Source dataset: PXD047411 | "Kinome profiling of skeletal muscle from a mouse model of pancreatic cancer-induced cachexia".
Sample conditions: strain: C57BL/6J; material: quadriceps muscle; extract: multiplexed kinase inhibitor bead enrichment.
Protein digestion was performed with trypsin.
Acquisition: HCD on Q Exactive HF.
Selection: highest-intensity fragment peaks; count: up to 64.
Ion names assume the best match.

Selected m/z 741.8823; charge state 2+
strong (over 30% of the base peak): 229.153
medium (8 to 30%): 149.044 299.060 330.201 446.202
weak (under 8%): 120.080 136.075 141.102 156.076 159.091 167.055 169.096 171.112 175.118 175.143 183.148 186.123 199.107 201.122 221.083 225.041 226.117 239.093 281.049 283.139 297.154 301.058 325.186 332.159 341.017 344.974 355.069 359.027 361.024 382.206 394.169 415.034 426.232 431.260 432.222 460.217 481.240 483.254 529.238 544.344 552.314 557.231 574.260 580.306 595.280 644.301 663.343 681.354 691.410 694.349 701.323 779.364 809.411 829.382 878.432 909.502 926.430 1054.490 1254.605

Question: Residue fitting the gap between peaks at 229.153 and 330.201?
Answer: Here the gap is 101.048, a match for threonine (T) with its residue mass of 101.048.

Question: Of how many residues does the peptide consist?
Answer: 15 residues.

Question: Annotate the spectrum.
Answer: 136.075 immonium Y, 141.102 AP-28 internal, 169.096 AP internal, 171.112 PT-28 internal, 199.107 PT internal, 201.122 VT internal, 226.117 b3, 229.153 y2, 283.139 GPQ internal, 297.154 b4, 325.186 PQV internal, 330.201 y3, 332.159 PAY internal, 382.206 GPQV internal, 426.232 PQVT internal, 432.222 a5, 446.202 PAYN internal, 460.217 b5, 481.240 PTGPQ internal, 557.231 b6-17, 574.260 b6, 580.306 PTGPQV internal, 644.301 PAYNPT internal, 829.382 b9, 909.502 y9, 926.430 b10, 1054.490 b11, 1254.605 b13

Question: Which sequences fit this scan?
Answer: GAPAYNPTGPQVTPL - 99%

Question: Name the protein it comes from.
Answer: LIM domain-binding protein 3 (Ldb3, Q9JKS4), residues 513 to 527.

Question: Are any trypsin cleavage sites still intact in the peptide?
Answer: No missed cleavages.

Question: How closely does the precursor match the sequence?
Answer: By calculation the m/z is 741.8830, which means an error of -0.9 ppm.

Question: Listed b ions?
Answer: b3, b4, b5, b6, b9, b10, b11 and b13.